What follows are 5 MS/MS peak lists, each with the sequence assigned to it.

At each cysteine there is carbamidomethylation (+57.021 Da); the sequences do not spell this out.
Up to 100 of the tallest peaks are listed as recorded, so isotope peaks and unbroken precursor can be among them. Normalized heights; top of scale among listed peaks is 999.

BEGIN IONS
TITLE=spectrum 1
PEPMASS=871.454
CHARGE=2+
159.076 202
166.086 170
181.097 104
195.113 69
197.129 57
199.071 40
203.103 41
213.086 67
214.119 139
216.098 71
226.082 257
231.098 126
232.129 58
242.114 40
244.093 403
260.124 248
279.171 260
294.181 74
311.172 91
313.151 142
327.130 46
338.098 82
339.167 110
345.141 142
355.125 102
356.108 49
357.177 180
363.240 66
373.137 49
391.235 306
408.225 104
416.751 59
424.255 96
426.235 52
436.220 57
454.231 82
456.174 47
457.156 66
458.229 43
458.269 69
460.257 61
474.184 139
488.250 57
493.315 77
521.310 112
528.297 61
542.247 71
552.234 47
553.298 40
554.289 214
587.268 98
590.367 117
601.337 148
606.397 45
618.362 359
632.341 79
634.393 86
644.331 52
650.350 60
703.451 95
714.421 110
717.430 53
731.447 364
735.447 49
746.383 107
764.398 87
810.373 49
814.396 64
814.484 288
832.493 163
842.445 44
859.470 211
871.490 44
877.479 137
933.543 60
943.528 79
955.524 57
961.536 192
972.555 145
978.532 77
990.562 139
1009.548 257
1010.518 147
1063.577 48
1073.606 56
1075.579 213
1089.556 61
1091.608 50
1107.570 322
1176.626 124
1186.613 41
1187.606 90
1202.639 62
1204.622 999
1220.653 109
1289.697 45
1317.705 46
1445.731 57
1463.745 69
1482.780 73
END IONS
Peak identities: 166.086 y1 | 279.171 y2 | 1482.780 y13 | 159.076 b2 | 260.124 b3 | 357.177 b4 | 454.231 b5 | 650.350 b7 | 764.398 b8 | 877.479 b9 | 990.562 b10 | 1091.608 b11 | 1220.653 b12 | 1463.745 b14 | 242.114 b3-18 | 339.167 b4-18 | 436.220 b5-18 | 632.341 b7-18 | 746.383 b8-18 | 859.470 b9-18 | 972.555 b10-18 | 1073.606 b11-18 | 1202.639 b12-18 | 1445.731 b14-18 | 232.129 a3 | 426.235 a5 | 294.181 PPV internal | 311.172 PVN internal | 327.130 TEN-18 internal | 345.141 TEN internal | 355.125 ENE-18 internal | 373.137 ENE internal | 391.235 PPPV internal | 408.225 PPVN internal | 424.255 PVNL internal | 458.229 LTEN internal | 474.184 TENE internal | 521.310 PPVNL internal | 618.362 PPPVNL internal | 634.393 PPVNLL internal
Ranked matches:
1. TGTPPPVNLLTENELF	0.99
Matched intensity: 39%; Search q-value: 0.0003; Protein: Short/branched chain specific acyl-CoA dehydrogenase, mitochondrial (acdh-1, H2KZG6)

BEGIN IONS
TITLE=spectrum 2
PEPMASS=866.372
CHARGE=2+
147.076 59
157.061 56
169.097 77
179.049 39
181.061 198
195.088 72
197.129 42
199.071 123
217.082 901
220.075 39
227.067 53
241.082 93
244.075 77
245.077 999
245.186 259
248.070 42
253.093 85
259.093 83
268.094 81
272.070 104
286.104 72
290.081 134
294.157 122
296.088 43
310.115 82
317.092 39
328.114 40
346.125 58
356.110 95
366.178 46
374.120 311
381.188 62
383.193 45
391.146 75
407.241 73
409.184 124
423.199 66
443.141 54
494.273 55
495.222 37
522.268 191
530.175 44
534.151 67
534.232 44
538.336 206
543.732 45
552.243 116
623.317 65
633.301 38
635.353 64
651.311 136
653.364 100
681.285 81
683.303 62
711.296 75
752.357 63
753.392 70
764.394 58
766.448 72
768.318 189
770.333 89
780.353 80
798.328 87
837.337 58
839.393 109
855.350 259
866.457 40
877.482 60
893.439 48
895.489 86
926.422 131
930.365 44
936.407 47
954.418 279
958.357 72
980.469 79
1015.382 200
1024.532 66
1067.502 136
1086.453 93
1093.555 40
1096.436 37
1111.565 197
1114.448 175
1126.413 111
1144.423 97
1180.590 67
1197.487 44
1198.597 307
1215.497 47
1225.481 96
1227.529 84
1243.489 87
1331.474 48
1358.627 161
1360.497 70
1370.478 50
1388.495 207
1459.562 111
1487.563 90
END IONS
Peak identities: 245.186 y2 | 538.336 y5 | 653.364 y6 | 766.448 y7 | 895.489 y8 | 1024.532 y9 | 1111.565 y10 | 1198.597 y11 | 1358.627 y12 | 245.077 b2 | 374.120 b3 | 534.151 b4 | 1331.474 b11 | 1388.495 b12 | 1487.563 b13 | 635.353 y6-18 | 877.482 y8-18 | 1093.555 y10-18 | 1180.590 y11-18 | 227.067 b2-18 | 356.110 b3-18 | 1370.478 b12-18 | 217.082 a2 | 346.125 a3 | 1360.497 a12 | 1459.562 a13 | 195.088 HG internal | 220.075 CS-28 internal | 241.082 EE-18 internal | 248.070 CS internal | 253.093 DH internal | 259.093 EE internal | 272.070 EC-18 internal | 290.081 EC internal | 294.157 HGV internal | 310.115 DHG internal | 366.178 LDH internal | 407.241 HGVL internal | 409.184 DHGV internal | 423.199 LDHG internal | 495.222 ELDH internal
Ranked matches:
1. DEECSSEELDHGVLL	0.99
Matched intensity: 54%; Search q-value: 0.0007; Protein: Cathepsin L-like (cpl-1, O45734)

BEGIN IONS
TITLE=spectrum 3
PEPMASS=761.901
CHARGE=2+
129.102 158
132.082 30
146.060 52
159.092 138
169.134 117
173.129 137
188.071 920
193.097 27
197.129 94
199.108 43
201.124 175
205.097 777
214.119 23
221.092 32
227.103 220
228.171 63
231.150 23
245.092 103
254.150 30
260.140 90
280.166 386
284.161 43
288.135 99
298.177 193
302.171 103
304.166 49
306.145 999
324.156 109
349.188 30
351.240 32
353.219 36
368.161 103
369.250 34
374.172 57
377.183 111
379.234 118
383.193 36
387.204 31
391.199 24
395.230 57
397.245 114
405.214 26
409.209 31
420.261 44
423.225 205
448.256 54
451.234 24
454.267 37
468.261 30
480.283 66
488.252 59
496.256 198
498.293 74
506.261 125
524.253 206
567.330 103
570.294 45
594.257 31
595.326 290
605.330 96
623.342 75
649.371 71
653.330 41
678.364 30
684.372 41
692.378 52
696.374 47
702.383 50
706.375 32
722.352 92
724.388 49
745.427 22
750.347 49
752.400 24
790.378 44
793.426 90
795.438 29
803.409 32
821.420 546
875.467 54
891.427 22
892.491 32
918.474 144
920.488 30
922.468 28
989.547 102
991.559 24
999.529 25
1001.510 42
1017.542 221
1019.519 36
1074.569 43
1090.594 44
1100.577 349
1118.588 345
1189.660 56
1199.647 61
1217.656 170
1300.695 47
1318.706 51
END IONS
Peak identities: 205.097 y1 | 306.145 y2 | 405.214 y3 | 506.261 y4 | 605.330 y5 | 702.383 y6 | 228.171 b2 | 448.256 b4 | 595.326 b5 | 692.378 b6 | 821.420 b7 | 918.474 b8 | 1017.542 b9 | 1118.588 b10 | 1217.656 b11 | 1318.706 b12 | 288.135 y2-18 | 387.204 y3-18 | 488.252 y4-18 | 684.372 y6-18 | 803.409 b7-18 | 999.529 b9-18 | 1100.577 b10-18 | 1199.647 b11-18 | 1300.695 b12-18 | 420.261 a4 | 567.330 a5 | 793.426 a7 | 989.547 a9 | 1090.594 a10 | 1189.660 a11 | 169.134 PV-28 internal | 173.129 VT-28 internal | 193.097 GY-28 internal | 197.129 PV internal | 199.108 PE-28 internal | 201.124 VT internal | 221.092 GY internal | 227.103 PE internal | 280.166 PVT-18 internal | 284.161 TVT-18 internal | 298.177 PVT internal | 302.171 TVT internal | 324.156 PEP internal | 349.188 KGY internal | 368.161 GYF internal | 374.172 FPE internal | 397.245 PVTV internal | 423.225 PEPV internal | 496.256 KGYF internal | 498.293 PVTVT internal | 623.342 PEPVTV internal | 159.092 W immonium
Ranked matches:
1. VKGYFPEPVTVTW	0.99
Matched intensity: 71%; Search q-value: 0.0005

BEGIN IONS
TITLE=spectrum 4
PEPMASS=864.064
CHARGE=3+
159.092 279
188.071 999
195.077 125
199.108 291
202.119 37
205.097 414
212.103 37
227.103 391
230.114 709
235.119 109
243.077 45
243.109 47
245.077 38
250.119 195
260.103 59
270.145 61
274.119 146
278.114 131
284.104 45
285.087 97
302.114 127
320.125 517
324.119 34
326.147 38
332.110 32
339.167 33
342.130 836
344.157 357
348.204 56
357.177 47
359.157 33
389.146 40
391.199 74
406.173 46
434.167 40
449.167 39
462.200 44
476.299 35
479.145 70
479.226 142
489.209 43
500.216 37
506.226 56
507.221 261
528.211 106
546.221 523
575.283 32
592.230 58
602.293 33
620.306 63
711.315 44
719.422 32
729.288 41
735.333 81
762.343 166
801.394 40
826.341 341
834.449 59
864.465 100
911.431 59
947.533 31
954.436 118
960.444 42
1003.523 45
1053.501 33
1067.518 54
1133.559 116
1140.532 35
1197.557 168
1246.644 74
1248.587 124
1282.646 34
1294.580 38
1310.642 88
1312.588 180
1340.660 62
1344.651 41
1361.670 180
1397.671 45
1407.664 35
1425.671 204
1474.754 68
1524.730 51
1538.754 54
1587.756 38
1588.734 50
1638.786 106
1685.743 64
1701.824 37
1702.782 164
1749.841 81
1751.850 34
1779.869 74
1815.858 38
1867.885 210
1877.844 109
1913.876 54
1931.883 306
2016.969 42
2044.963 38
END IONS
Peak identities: 205.097 y1 | 320.125 y2 | 449.167 y3 | 546.221 y4 | 230.114 b2 | 344.157 b3 | 507.221 b4 | 620.306 b5 | 735.333 b6 | 1340.660 b12 | 1931.883 b17 | 2044.963 b18 | 302.114 y2-18 | 528.211 y4-18 | 212.103 b2-18 | 326.147 b3-18 | 489.209 b4-18 | 960.444 b9-18 | 1867.885 b17-64 | 1913.876 b17-18 | 202.119 a2 | 479.226 a4 | 2016.969 a18 | 324.119 PED-18 internal | 332.110 SED internal | 342.130 PED internal | 348.204 PHL internal | 359.157 DGSV internal | 391.199 NYL internal | 406.173 QNY internal | 476.299 KPHL internal | 479.145 M(ox)SED internal | 506.226 NYLD internal | 711.315 PHLM(ox)SE internal | 159.092 W immonium
Ranked matches:
1. TQNYLDGSVKPHLM(ox)SEDIPEDW	0.99
Matched intensity: 47%; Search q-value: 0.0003; Protein: Protein disulfide-isomerase 2 (pdi-2, Q17770)

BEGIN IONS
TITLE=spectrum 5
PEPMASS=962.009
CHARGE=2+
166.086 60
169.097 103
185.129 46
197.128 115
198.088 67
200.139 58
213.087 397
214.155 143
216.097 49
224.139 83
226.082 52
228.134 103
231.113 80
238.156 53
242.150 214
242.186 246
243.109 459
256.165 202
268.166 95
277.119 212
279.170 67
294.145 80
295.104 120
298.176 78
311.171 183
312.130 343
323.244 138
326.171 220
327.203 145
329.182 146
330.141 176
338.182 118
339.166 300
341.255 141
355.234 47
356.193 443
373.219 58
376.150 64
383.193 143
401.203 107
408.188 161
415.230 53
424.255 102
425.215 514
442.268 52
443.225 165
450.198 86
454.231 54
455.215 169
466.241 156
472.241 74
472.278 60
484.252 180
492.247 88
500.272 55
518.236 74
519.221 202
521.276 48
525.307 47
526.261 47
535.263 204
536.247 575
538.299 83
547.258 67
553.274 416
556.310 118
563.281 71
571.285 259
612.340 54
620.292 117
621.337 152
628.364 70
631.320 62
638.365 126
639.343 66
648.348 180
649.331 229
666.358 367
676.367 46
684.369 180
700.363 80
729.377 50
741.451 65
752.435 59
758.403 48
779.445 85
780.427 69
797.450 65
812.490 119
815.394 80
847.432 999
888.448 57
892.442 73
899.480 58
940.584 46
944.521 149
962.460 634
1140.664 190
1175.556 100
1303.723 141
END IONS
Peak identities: 166.086 y1 | 620.292 y5 | 242.186 b2 | 341.255 b3 | 628.364 b6 | 741.451 b7 | 812.490 b8 | 940.584 b9 | 1140.664 b11 | 1303.723 b12 | 758.403 b14^2 | 277.119 y2-18 | 547.258 y9-18^2 | 323.244 b3-18
Ranked matches:
1. LKVATDIAKAEYPDIEF	0.90
Matched intensity: 11%; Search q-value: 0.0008; Protein: Isocitrate dehydrogenase [NAD] subunit, mitochondrial (idhg-1, Q20049)

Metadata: The sample is from Caenorhabditis elegans. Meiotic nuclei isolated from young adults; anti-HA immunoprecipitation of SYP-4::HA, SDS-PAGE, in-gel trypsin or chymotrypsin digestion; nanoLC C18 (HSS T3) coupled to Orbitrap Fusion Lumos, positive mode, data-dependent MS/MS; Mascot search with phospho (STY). The proteins were cleaved with chymotrypsin.